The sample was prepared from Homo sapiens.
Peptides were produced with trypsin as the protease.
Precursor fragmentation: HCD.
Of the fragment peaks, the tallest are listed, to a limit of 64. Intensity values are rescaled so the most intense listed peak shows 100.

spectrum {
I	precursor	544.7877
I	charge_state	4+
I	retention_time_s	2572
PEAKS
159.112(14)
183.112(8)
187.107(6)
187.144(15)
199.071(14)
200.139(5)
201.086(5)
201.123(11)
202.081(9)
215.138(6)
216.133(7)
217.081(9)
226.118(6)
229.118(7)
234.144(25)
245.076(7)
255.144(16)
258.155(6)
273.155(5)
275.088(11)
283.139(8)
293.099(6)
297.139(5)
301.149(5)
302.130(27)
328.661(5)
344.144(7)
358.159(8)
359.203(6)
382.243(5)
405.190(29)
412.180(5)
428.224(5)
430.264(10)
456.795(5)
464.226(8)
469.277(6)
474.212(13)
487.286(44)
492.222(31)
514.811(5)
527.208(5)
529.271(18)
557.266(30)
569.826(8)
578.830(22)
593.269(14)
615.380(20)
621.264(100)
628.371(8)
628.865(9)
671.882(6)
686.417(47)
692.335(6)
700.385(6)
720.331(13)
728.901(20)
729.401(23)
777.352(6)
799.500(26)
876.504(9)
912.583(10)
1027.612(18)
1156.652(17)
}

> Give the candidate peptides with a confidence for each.
RTM(+15.99)SEVGGSVEDLIAKGPVSK [high, 99%]

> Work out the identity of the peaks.
  234.14 y2
  430.26 y4
  487.29 y5
  615.38 y6
  686.42 y7
  799.50 y8
  912.58 y9
  456.80 y9^2+
  1027.61 y10
  1156.65 y11
  578.83 y11^2+
  671.88 y13^2+
  700.39 y14^2+
  728.90 y15^2+
  258.16 b2
  405.19 b3
  492.22 b4
  621.26 b5
  720.33 b6
  777.35 b7
  216.13 y2-H2O
  469.28 y5-H2O
  569.83 y11-H2O^2+
  428.22 b4-CH4SO
  474.21 b4-H2O
  557.27 b5-CH4SO
  302.13 b5-H2O^2+
  464.23 a4
  593.27 a5
  692.34 a6
  159.11 SV-CO internal
  187.11 SV internal
  199.07 SE-H2O internal
  200.14 AK internal
  201.12 EV-CO internal
  202.08 GGS internal
  217.08 SE internal
  229.12 EV internal
  245.08 ED internal
  301.15 VGGS internal
  344.14 VED internal
  358.16 EDL internal
  382.24 KGPV internal
  729.40 y15^2+ iso1

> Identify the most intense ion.
m/z 621.264 is labelled b5, which refers to the first 5 residues (RTMSE), charge 1+.

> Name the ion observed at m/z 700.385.
The peak at m/z 700.385 is the ion y14^2+, which here means the last 14 residues (GSVEDLIAKGPVSK), charge 2+.